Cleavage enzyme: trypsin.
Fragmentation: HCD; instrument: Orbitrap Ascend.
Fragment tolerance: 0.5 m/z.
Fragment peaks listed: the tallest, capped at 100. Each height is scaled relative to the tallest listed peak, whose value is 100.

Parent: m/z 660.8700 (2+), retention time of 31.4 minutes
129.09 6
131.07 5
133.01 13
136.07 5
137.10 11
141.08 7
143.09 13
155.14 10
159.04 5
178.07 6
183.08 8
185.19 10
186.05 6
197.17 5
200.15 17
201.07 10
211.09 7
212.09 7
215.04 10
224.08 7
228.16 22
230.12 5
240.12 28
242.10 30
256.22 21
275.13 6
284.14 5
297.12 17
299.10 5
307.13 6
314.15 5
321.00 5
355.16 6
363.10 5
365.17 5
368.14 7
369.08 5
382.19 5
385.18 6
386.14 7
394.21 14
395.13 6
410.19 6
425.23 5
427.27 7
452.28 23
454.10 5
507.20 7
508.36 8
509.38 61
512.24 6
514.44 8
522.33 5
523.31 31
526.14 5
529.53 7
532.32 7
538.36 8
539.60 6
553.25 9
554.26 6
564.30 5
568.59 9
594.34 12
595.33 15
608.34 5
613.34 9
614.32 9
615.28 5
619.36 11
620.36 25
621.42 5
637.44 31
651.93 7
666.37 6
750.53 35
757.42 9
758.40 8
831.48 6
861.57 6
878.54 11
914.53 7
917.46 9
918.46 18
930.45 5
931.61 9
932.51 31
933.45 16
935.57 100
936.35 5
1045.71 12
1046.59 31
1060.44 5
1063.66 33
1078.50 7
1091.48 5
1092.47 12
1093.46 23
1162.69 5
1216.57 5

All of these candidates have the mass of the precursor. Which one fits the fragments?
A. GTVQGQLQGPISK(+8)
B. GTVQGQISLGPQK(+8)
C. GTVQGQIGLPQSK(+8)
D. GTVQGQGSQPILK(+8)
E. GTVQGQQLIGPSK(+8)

Answer: A
Count of matched b and y ions: 14 for A, 10 for B, 11 for C, 9 for D and 11 for E.

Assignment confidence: 99%
Annotated peaks:
* 935.57 = y9
* 509.38 = y5
* 750.53 = y7
* 1063.66 = y10
* 637.44 = y6
* 1046.59 = y10-NH3
* 523.31 = y10-H2O²⁺
* 242.10 = y2
* 240.12 = b3-H2O
* 620.36 = y6-NH3
* 452.28 = y4
* 1045.71 = y10-H2O
* 878.54 = y8
* 619.36 = y6-H2O
* 137.10 = y1-H2O
* 155.14 = y1
* 553.25 = b6-H2O
* 651.93 = precursor-H2O²⁺
* 532.32 = y10²⁺
* 141.08 = b2-H2O
* 666.37 = b7-H2O
* 355.16 = y3
* 861.57 = y8-NH3
* 621.42 = y6-NH3 iso1
* 131.07 = a2
* 425.23 = b5-H2O
* 1162.69 = y11
* 159.04 = b2
* 230.12 = a3